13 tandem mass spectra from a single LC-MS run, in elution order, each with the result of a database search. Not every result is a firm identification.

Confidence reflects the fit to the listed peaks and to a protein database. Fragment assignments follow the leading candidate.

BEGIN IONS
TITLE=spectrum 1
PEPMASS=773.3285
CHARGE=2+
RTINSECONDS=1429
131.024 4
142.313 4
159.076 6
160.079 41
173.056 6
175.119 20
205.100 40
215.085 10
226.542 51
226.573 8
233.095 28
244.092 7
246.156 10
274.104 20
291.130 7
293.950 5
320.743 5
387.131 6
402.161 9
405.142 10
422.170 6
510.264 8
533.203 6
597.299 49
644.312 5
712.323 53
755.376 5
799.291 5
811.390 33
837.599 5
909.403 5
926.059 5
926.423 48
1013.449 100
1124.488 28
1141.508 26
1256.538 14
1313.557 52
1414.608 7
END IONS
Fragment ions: 175.12 is y_1 +R, 246.16 is y_2 +A, 510.26 is y_4 +TY, 597.30 is y_5 +S, 712.32 is y_6 +D, 811.39 is y_7 +V, 926.42 is y_8 +D, 1013.45 is y_9 +S, 1141.51 is y_10 +Q, 1256.54 is y_11 +D, 1313.56 is y_12 +G, 1414.61 is y_13 +T, 233.10 is b_2 +MT, 405.14 is b_4 +GD, 533.20 is b_5 +Q, 909.40 is y_8-NH3, 1124.49 is y_10-NH3, 215.09 is b_2-H2O, 387.13 is b_4-H2O, 205.10 is a_2, 159.08 is int. TG, 173.06 is int. GD, 244.09 is int. DQ, 274.10 is int. TGD, 402.16 is int. TGDQ
Putative peptide: MTGDQSDVDSTYAR
Match confidence: 0.99

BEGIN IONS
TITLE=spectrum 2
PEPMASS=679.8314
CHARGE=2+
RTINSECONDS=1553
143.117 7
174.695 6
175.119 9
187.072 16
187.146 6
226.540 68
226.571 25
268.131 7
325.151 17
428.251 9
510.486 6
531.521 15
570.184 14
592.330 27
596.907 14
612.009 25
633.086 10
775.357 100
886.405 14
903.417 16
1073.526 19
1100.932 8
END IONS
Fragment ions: 175.12 is y_1 +R, 775.36 is y_7, 903.42 is y_8 +Q, 1073.53 is y_10 +GL, 187.07 is b_2 +EG, 268.13 is b_3-H2O, 325.15 is b_4-H2O
Putative peptide: EGVGLQPGETESR
Match confidence: 0.90

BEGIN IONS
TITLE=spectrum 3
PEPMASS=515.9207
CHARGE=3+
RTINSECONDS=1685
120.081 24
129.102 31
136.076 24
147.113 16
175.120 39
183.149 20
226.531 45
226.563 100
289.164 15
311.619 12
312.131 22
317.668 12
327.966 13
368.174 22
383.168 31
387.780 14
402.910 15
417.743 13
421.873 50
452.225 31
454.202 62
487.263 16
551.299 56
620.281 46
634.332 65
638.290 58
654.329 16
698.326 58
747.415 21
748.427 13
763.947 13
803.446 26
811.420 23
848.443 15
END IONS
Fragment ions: 175.12 is y_1 +R, 289.16 is y_2 +N, 452.23 is y_3 +Y, 551.30 is y_4 +V, 698.33 is y_5 +M(+15.99), 811.42 is y_6 +L, 312.13 is b_3 +SSH, 383.17 is b_4 +A, 454.20 is b_5 +A, 638.29 is b_7 +PS, 368.17 is b_8++ +P, 848.44 is b_9 +L, 634.33 is y_5-CH4SO, 747.42 is y_6-CH4SO, 620.28 is b_7-H2O, 136.08 is immonium Y
Putative peptide: SSHAAPSPLM(+15.99)VYNR
Match confidence: 0.99

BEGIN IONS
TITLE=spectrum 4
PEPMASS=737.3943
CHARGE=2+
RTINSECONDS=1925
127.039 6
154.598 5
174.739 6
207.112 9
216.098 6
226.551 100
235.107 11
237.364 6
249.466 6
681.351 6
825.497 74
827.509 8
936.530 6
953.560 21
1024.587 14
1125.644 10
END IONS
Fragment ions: 825.50 is y_8, 953.56 is y_9 +Q, 1024.59 is y_10 +A, 1125.64 is y_11 +T, 235.11 is b_2 +AY, 936.53 is y_9-NH3, 207.11 is a_2, 216.10 is int. NT
Putative peptide: AYNTAQPVAQGVVR
Match confidence: 0.90

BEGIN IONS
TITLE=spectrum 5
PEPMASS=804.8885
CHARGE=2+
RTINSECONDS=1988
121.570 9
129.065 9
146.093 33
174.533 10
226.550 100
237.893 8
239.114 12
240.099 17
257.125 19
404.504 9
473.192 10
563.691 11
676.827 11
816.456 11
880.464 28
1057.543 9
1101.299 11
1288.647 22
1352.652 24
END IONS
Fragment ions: 880.46 is y_8, 1352.65 is y_13, 676.83 is y_13++, 257.13 is b_2 +QQ, 816.46 is y_8-CH4SO, 1288.65 is y_13-CH4SO, 239.11 is b_2-H2O, 240.10 is b_2-NH3
Putative peptide: QQPSSSNPYAAM(+15.99)LAK
Match confidence: 0.60
Alternative assignments: anything else, probability 0.40

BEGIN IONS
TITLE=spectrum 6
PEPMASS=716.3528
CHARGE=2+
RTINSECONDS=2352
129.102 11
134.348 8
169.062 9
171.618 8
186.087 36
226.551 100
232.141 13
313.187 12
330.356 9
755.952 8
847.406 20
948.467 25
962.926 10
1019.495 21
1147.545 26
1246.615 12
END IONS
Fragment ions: 232.14 is y_2 +GR, 847.41 is y_7, 948.47 is y_8 +T, 1019.50 is y_9 +A, 1147.55 is y_11 +GA, 1246.62 is y_12 +V, 186.09 is b_2 +GQ, 169.06 is b_2-NH3
Putative peptide: GQVGAATWSVQDGR
Match confidence: 0.90

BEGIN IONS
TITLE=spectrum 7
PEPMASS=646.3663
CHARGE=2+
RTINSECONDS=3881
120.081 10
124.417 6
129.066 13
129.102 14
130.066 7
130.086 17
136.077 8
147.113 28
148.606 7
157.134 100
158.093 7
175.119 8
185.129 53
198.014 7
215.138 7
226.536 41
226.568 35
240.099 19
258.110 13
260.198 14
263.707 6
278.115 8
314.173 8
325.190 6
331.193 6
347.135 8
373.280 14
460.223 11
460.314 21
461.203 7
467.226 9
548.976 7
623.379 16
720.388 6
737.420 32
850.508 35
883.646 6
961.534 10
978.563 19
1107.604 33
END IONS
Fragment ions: 147.11 is y_1 +K, 260.20 is y_2 +I, 373.28 is y_3 +L, 460.31 is y_4 +S, 623.38 is y_5 +Y, 737.42 is y_6 +N, 850.51 is y_7 +L, 978.56 is y_8 +Q, 1107.60 is y_9 +E, 185.13 is b_2 +AL, 314.17 is b_3 +E, 129.10 is y_1-H2O, 130.09 is y_1-NH3, 720.39 is y_6-NH3, 961.53 is y_8-NH3, 157.13 is a_2, 240.10 is int. EQ-H2O, 258.11 is int. EQ, 278.12 is int. NY, 136.08 is immonium Y
Putative peptide: ALEQLNYSLIK
Match confidence: 0.99

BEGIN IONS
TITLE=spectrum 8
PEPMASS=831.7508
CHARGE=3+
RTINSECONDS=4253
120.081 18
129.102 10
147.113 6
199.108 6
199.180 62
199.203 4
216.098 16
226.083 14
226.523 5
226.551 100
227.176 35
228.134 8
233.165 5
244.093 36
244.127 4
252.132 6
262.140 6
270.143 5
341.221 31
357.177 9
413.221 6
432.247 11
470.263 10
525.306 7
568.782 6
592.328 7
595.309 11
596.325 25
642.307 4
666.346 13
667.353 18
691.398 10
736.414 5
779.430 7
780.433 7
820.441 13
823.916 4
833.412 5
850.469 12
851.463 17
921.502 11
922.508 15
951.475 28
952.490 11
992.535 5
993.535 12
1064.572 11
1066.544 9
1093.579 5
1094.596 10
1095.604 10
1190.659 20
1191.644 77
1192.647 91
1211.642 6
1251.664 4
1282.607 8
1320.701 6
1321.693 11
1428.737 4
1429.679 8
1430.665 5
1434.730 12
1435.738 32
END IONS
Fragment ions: 147.11 is y_1 +K, 592.33 is y_5, 691.40 is y_6 +V, 820.44 is y_7 +E, 951.48 is y_8 +M, 1064.57 is y_9 +I, 1211.64 is y_10 +F, 227.18 is b_2 +IL, 736.41 is b_6, 1066.54 is b_9 +DSQ, 1282.61 is b_11 +SE, 1429.68 is b_12 +F, 129.10 is y_1-H2O, 568.78 is b_10-NH3++, 199.18 is a_2, 120.08 is immonium F
Putative peptide: ILQHMIDSQSEFIMEVTDKTK
Match confidence: 0.99

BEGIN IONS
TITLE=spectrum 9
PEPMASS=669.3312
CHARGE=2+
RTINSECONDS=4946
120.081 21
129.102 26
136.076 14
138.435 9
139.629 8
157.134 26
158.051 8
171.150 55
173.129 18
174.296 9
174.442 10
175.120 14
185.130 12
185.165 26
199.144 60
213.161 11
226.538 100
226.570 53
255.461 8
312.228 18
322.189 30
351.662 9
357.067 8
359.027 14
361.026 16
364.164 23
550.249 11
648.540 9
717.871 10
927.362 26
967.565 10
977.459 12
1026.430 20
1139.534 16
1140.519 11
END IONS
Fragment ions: 364.16 is y_3 +C(+57.02)GK, 550.25 is y_4 +W, 927.36 is y_7 +DFD, 1026.43 is y_8 +V, 1139.53 is y_9 +L, 199.14 is b_2 +VV, 312.23 is b_3 +L, 129.10 is y_1-H2O, 171.15 is a_2, 120.08 is immonium F
Putative peptide: VVLVDFDWC(+57.02)GK
Match confidence: 0.99

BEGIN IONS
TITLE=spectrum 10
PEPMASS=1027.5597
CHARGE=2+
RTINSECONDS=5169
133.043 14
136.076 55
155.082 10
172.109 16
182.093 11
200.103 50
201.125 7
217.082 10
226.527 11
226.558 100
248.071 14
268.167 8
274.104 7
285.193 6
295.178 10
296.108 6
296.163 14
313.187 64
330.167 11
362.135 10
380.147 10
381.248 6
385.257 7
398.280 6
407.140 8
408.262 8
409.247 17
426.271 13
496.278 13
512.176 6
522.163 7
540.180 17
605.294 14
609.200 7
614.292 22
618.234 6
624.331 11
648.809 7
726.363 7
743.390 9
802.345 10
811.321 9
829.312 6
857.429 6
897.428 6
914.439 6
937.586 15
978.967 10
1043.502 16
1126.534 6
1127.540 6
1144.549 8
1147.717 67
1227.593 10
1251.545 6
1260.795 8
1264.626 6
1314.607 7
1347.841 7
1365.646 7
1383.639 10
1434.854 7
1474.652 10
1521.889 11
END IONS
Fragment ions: 385.26 is y_3 +PIR, 937.59 is y_9, 1147.72 is y_11 +PL, 1260.80 is y_12 +L, 1347.84 is y_13 +S, 1434.85 is y_14 +S, 1521.89 is y_15 +S
Putative peptide: STSGEASSSLPLPAVLTAPIR
Match confidence: 0.90

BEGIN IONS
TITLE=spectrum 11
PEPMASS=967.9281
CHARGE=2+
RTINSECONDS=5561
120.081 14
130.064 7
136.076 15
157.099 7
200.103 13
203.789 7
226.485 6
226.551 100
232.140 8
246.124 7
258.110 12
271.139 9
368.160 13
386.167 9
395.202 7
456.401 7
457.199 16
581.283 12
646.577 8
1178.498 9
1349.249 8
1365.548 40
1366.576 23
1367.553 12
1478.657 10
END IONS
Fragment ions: 232.14 is y_2 +GR, 395.20 is y_3 +Y, 581.28 is y_4 +W, 1365.55 is y_11, 1478.66 is y_12 +I, 258.11 is b_3 +DAA, 386.17 is b_4 +Q, 457.20 is b_5 +A, 368.16 is b_4-H2O, 200.10 is int. AQ, 271.14 is int. AAQ, 120.08 is immonium F, 136.08 is immonium Y
Putative peptide: DAAQAIGMYNGFDWYGR
Match confidence: 0.90

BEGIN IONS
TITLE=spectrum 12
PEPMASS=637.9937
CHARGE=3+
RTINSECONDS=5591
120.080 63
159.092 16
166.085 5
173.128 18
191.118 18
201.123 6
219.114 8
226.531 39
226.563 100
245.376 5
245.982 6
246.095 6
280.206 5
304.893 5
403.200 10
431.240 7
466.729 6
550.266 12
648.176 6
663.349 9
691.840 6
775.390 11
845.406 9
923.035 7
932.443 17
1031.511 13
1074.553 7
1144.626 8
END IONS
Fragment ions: 431.24 is y_3 +HFK, 845.41 is y_7, 932.44 is y_8 +S, 466.73 is y_8++, 1031.51 is y_9 +V, 219.11 is b_2 +FA, 403.20 is b_4 +PS, 550.27 is b_5 +F, 191.12 is a_2, 663.35 is int. PSFAFL, 120.08 is immonium F
Putative peptide: FAPSFAFLVSGEIDHFK
Match confidence: 0.90

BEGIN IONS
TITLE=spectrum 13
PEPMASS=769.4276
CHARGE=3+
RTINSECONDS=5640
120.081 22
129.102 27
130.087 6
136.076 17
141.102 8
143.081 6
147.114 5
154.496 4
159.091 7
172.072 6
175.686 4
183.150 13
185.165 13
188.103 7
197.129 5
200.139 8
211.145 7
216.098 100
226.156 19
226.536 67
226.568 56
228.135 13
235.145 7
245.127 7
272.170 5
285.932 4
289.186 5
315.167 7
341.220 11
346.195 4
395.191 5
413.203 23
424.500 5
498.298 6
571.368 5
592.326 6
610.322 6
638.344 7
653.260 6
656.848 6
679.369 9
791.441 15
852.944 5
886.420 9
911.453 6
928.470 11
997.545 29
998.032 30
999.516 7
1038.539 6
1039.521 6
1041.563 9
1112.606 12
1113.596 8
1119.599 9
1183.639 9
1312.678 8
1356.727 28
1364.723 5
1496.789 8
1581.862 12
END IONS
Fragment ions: 272.17 is y_2 +PR, 928.47 is y_8, 1041.56 is y_9 +I, 1112.61 is y_10 +A, 1183.64 is y_11 +A, 592.33 is y_11++, 1312.68 is y_12 +E, 656.85 is y_12++, 1496.79 is y_14 +AL, 341.22 is b_3 +LVQ, 911.45 is y_8-NH3, 1038.54 is y_19-H2O++, 679.37 is b_6-H2O, 185.17 is a_2
Putative peptide: LVQENLLALEAAINEDLGKPR
Match confidence: 0.90
Likely co-fragmented peptide: TNVPLSDPKPFLLEFSSFAAK, charge 3, m/z 770.08; its peaks: 216.10 is b_2, 289.19 is y_3, 315.17 is b_3, 999.52 is y_9, 1581.86 is y_14

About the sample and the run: The sample under study is from Fomitopsis pinicola. The protease used was trypsin. Which instrument? Orbitrap Exploris 480.